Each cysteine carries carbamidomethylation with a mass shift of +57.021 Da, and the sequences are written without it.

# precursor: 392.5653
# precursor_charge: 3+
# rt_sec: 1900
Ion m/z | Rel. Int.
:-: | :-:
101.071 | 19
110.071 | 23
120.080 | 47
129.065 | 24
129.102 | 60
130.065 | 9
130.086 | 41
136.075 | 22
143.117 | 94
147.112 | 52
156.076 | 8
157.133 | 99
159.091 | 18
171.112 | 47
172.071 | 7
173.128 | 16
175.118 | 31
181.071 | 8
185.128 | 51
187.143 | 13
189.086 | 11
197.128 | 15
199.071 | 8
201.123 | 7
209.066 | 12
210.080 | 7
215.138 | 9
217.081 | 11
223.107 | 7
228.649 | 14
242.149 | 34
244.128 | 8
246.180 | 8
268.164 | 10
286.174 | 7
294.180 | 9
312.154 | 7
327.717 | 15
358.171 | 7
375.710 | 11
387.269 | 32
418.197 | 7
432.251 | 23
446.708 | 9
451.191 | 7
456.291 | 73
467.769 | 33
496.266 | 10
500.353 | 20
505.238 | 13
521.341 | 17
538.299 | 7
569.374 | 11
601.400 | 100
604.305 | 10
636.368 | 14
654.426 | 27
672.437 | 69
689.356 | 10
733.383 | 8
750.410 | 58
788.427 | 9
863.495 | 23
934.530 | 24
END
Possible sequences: {"AGLALNDKFVK": 0.99}
Modifications: none | Molecular formula: C54H90N14O15 | Theoretical neutral mass: 1174.6710 Da | Precursor mass error: +2.6 ppm | Share of listed intensity explained: 35% | Bonds covered: 9 of 10 | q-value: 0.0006 | Precursor neutral mass: 1174.674 Da
What each peak is: {"101.071": "a2", "120.080": "imm. F", "129.065": "b2", "129.102": "y1-H2O", "130.086": "y1-NH3", "147.112": "y1", "197.128": "y3²⁺", "242.149": "b3", "246.180": "y2", "358.171": "NDK internal", "375.710": "y6²⁺", "432.251": "y7²⁺", "467.769": "y8²⁺", "505.238": "NDKF internal", "521.341": "y4", "636.368": "y5", "733.383": "y6-NH3", "750.410": "y6", "863.495": "y7", "934.530": "y8"}

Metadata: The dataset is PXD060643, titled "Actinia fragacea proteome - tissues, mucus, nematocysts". The sample was obtained from Actinia fragacea. Sample details: extract: SDT buffer protein extract, trypsin digest. Proteins were digested with trypsin. Measurements were performed with Q Exactive HF as the instrument.